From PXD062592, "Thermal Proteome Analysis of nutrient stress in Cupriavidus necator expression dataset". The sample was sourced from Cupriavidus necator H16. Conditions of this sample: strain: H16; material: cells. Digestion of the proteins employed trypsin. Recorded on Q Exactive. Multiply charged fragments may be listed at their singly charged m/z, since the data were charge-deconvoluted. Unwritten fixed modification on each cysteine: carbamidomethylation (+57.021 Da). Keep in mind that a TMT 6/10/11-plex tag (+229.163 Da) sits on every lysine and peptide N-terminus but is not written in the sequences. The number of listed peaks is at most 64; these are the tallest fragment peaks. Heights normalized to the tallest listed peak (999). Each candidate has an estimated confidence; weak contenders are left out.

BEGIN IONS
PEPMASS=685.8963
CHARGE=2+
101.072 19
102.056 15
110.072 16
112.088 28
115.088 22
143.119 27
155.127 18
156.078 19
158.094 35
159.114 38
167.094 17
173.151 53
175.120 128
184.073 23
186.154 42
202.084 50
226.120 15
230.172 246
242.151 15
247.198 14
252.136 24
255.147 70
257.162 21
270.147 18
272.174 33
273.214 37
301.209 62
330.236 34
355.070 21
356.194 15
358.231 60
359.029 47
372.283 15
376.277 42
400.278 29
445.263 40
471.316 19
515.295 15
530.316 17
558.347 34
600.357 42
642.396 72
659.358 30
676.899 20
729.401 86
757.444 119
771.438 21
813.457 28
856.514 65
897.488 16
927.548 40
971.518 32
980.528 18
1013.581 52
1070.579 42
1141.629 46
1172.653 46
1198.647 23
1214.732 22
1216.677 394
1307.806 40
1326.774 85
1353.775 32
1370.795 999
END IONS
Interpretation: QSIQAVAATPR
Estimated confidence: very likely, 90%
Modified residues: only the fixed ones
Molecular formula: C56[13C]4H104N17[15N]O18
Share of listed intensity explained: 55%
Protein: Conserved hypothetical membrane protein (H16_B2071, Q0JZH1)
Location: 14-24
Neutral mass: 1369.778 Da
Order taken from the database: Q4-A5, A8-T9
Peak labels: 1370.795 (precursor); 230.172 (cleaved tag); 175.120 (y(1)); 757.444 (b(5)); 255.147 (y(2)-17); 856.514 (b(6)); 358.231 (b(1)); 1013.581 (y(10)); 445.263 (b(2)); 927.548 (b(7)); 158.094 (y(1)-17); 558.347 (b(3)); 330.236 (a(1)); 272.174 (y(2)); 813.457 (y(8)); 112.088 (immonium R-17); 252.136 (internal ATP-18); 676.899 (precursor-18^2+); 101.072 (immonium Q); 270.147 (internal ATP); 515.295 (y(5)); 356.194 (y(3)-17); 242.151 (internal AVA)
Probable second peptide in the scan: AVAEEPATVVR (2+), giving 400.278 (b(2)); 471.316 (b(3)); 600.357 (b(4)); 642.396 (y(6)); 729.401 (b(5)); 771.438 (y(7)); 897.488 (b(7)); 971.518 (y(9))